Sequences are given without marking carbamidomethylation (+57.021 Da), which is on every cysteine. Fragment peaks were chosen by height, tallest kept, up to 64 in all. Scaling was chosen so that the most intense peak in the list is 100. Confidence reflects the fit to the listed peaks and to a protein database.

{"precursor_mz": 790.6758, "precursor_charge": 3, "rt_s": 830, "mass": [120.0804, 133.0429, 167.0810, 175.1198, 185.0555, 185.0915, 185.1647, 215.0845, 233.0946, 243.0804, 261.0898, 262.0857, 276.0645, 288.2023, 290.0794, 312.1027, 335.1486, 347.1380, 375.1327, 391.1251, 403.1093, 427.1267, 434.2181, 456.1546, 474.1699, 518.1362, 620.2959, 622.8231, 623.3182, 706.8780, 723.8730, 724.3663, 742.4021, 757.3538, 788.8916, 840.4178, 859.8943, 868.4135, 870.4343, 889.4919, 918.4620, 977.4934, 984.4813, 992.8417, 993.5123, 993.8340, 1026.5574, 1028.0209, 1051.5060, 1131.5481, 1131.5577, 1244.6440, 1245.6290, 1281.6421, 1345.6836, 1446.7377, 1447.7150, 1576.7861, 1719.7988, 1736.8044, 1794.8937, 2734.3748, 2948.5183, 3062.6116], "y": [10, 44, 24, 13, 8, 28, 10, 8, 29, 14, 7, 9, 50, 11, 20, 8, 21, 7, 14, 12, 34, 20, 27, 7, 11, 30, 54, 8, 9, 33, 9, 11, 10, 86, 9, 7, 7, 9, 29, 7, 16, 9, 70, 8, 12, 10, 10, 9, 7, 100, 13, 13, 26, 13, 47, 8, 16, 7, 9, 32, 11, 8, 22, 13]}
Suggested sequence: EMCDVCETTLFNIHWVCR 99%
Elemental formula: C100H152N28O31S4
Calculated mass: 2369.0061 Da
Precursor mass error: -0.2 ppm
Explained intensity: 62%
Cleavages seen: 13 of 17
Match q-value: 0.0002
Neutral mass: 2369.006 Da
Order not fixed by the main ion series: E1-M2, C3-V5, C6-E7
Annotation: y1 = 175.12, y2 = 335.15, y3 = 434.22, y4 = 620.30, y5 = 757.35, y6 = 870.43, y7 = 984.48, y8 = 1131.55, y9 = 1244.64, y9(2+) = 622.82, y10 = 1345.68, y11 = 1446.74, y11(2+) = 723.87, y13(2+) = 868.41, b2 = 261.09, y13-NH3(2+) = 859.89, b2-H2O = 243.08, b3-H2O = 403.11, b4-H2O = 518.14, a2 = 233.09, int(CE-CO) = 262.09, int(CD) = 276.06, int(CE) = 290.08, int(CDV) = 375.13, int(CET) = 391.13, immonium F = 120.08, immonium C(cam) = 133.04

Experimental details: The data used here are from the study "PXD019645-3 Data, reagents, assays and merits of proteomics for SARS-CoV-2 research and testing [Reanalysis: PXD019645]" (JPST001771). Conditions of this sample: material: cells. Proteolysis was carried out with trypsin. Which instrument? Orbitrap Fusion Lumos.